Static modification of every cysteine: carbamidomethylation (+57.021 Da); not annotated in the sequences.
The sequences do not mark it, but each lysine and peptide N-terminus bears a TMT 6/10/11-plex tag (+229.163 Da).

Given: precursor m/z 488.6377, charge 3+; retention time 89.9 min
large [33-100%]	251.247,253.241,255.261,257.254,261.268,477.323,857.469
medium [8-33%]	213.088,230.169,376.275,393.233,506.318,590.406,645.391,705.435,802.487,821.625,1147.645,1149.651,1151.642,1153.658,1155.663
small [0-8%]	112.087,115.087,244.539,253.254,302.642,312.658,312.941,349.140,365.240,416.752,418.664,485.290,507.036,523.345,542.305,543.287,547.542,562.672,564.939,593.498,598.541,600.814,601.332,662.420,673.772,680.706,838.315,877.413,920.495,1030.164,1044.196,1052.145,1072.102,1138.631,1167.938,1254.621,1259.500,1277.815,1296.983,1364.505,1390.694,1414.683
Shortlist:
#1 YLRPDITK - very strong
Elemental formula: C62[13C]8H116N14[15N]2O17; Precursor error: -0.1 ppm; Intensity explained: 31%; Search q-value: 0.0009; Measured neutral mass: 1462.891 Da; Residues whose order the peaks leave open: none
Peak assignments:
112.087	R-17 immonium
230.169	whole tag
365.240	a1
376.275	y1
393.233	b1
477.323	y2
485.290	b6-18^2+
506.318	b2
590.406	y3
645.391	b3-17
662.420	b3
705.435	y4
802.487	y5
857.469	b5-17

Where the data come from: Sample: Mytilus galloprovincialis. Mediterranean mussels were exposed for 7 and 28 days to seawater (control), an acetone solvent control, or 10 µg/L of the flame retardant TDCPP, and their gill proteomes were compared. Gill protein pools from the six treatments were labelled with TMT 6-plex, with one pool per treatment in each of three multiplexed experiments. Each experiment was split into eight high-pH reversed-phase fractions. Gill proteins extracted in urea/thiourea/CHAPS, pooled (4 gills), acetone-precipitated, reduced, alkylated, trypsin-digested, TMT6plex-labelled, high-pH reversed-phase fractionated (8 fractions); nanoLC-MS/MS on an LTQ Orbitrap Elite. Sample conditions: run type: fraction series; material: gills; mixed conditions: control, solvent control (acetone) and TDCPP 10 µg/L at 7 and 28 days; extract: high pH reversed-phase peptide fraction; fraction: fraction 6. Enzymatic digestion was performed using trypsin. Mass spectrometer: LTQ Orbitrap Elite.